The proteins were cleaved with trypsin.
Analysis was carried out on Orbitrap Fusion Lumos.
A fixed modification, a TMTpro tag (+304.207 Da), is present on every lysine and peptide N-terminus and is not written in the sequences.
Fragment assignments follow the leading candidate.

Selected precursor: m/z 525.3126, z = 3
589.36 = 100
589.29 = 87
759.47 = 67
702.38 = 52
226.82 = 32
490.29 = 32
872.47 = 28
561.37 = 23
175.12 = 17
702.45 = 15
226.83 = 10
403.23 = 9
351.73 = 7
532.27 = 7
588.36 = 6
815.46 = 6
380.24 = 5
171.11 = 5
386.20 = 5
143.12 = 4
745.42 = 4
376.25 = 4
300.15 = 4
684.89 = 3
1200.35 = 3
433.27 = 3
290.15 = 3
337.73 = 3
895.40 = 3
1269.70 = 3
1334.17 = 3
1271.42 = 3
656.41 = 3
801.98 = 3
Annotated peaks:
| m/z | ion |
|---|---|
| 175.12 | y1 +R |
| 290.15 | y2 +D |
| 403.23 | y3 +L |
| 532.27 | y4 +E |
| 589.29 | y5 +G |
| 702.38 | y6 +L |
| 815.46 | y7 +I |
| 872.47 | y8 +G |
| 376.25 | b1 +A |
| 433.27 | b2 +G |
| 490.29 | b3 +G |
| 589.36 | b4 +V |
| 702.45 | b5 +I |
| 759.47 | b6 +G |
| 386.20 | y3-NH3 |
| 561.37 | a4 |
| 143.12 | internal IG-CO |
| 171.11 | internal IG |
| 300.15 | internal LGE |
Plausible peptides:
1) AGGVIGILGELDR [50%]
2) AGGVLGILGELDR [50%]
Mass alone cannot separate the I and L versions.
Observed mass: 1572.916 Da